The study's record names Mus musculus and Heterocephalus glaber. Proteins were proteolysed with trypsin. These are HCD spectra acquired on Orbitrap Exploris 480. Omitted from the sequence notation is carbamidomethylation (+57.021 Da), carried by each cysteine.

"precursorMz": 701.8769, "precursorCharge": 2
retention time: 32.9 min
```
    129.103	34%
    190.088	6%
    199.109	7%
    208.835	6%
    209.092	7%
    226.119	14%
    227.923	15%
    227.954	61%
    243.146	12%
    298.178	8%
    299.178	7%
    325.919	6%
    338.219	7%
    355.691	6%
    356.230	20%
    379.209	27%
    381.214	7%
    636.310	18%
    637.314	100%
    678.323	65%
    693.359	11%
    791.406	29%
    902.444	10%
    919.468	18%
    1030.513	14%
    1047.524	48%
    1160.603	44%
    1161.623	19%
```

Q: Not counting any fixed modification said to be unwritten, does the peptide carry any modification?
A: Modifications to report: none.

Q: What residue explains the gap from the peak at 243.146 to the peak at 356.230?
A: For a gap of 113.084, the match is leucine or isoleucine (L/I), with residue mass 113.084.

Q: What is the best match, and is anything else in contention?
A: NKLQQLPSDFGR
Match confidence: very high, 99%

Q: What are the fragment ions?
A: 226.119 (b2-NH3+) | 243.146 (b2+) | 298.178 (int. LPS) | 338.219 (b3-H2O+) | 356.230 (b3+) | 379.209 (y3+) | 678.323 (y6+) | 693.359 (precursor-NH3++) | 791.406 (y7+) | 902.444 (y8-NH3+) | 919.468 (y8+) | 1047.524 (y9+) | 1160.603 (y10+)

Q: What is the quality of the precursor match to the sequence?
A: Calculated m/z 701.8755 implies an error of +2.0 ppm.